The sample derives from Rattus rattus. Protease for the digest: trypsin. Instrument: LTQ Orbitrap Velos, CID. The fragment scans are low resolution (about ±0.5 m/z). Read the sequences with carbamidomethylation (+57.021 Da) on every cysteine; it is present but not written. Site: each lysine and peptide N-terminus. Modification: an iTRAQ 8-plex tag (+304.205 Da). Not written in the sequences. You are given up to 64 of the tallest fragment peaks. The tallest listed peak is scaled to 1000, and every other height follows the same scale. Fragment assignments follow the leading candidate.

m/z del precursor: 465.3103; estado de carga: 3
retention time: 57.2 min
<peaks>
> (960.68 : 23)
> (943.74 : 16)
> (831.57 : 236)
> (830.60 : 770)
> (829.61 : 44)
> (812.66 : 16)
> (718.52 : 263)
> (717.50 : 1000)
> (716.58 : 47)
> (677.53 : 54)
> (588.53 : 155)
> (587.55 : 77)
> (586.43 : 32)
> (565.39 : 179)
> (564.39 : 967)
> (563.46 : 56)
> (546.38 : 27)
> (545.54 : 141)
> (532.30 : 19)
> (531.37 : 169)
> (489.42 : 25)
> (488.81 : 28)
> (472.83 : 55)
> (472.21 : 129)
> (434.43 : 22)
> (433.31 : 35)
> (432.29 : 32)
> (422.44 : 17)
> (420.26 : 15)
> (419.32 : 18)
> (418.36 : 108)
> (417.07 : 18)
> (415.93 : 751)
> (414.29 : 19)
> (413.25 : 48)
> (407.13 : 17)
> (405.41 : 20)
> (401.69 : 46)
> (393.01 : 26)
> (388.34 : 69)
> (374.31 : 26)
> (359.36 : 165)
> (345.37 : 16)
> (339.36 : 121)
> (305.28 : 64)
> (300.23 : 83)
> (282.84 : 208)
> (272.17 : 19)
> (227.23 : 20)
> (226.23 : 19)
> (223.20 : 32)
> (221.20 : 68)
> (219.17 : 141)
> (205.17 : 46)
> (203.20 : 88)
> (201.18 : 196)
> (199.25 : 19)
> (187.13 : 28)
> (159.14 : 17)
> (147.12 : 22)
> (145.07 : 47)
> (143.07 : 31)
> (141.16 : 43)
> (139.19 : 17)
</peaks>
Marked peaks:
m/z 564.39: y2 +LK
m/z 282.84: y2 2+
m/z 677.53: y3 +L
m/z 339.36: y3 2+
m/z 432.29: y5 2+ +GE
m/z 488.81: y6 2+ +L
m/z 418.36: b1 +L
m/z 531.37: b2 +L
m/z 588.53: b3 +G
m/z 717.50: b4 +E
m/z 359.36: b4 2+
m/z 830.60: b5 +L
m/z 415.93: b5 2+
m/z 943.74: b6 +L
m/z 472.21: b6 2+
m/z 419.32: b1 isotope
m/z 532.30: b2 isotope
m/z 565.39: y2 isotope
m/z 718.52: b4 isotope
m/z 831.57: b5 isotope
Top hit: LLGELLK (about even, 50%); alternatively IIGELLK (about even, 50%)
The sequence fits with Ile and with Leu.